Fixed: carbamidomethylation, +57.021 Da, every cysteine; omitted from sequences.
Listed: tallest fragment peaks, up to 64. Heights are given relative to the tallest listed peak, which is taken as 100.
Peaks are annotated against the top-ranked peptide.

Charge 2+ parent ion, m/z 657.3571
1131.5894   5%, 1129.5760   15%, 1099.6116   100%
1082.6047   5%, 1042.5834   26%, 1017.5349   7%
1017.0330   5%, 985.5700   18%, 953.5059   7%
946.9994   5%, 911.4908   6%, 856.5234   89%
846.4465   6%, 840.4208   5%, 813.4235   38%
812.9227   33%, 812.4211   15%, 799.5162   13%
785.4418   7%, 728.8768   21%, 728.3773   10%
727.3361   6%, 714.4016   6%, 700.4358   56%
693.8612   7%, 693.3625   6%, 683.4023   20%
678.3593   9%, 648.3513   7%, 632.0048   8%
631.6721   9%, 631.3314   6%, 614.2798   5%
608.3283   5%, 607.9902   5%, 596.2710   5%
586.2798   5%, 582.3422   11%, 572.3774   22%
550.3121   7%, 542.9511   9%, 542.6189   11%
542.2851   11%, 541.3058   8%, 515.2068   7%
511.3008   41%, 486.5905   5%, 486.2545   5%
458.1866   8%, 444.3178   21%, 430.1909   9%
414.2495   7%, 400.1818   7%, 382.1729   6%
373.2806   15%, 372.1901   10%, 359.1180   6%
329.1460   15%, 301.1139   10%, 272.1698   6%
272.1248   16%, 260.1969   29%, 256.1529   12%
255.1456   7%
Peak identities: y2 +LK = 260.1969 | y3 +L = 373.2806 | y4 +A = 444.3178 | y5 +Q = 572.3774 | y6 +Q = 700.4358 | y8 +GV = 856.5234 | y9 +E = 985.5700 | y10 +G = 1042.5834 | y11 +G = 1099.6116 | y11^2 = 550.3121 | b3 +DVG = 272.1248 | b4 +G = 329.1460 | b5 +E = 458.1866 | b6 +G = 515.2068 | b7 +V = 614.2798 | y6-17 = 683.4023 | y11-18^2 = 541.3058 | b7-18 = 596.2710 | a5 = 430.1909 | a7 = 586.2798 | precursor-18^2 = 648.3513 | internal GGEG = 301.1139
Best candidate: DVGGEGVQQALLK (secure, 99%)
Elemental formula: C56H96N16O20; Precursor error: +0.7 ppm; Intensity explained: 54%; Species: Myxococcus xanthus; Precursor neutral mass: 1312.700 Da; Stretches of unproven order: D1-V2, L12-K13

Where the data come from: Species of origin: Myxococcus xanthus DK 1622. Recorded for this sample: strain: DK1622 background; material: cells. The proteins had been digested by trypsin. Acquisition details: instrument Orbitrap Exploris 480, fragmentation HCD.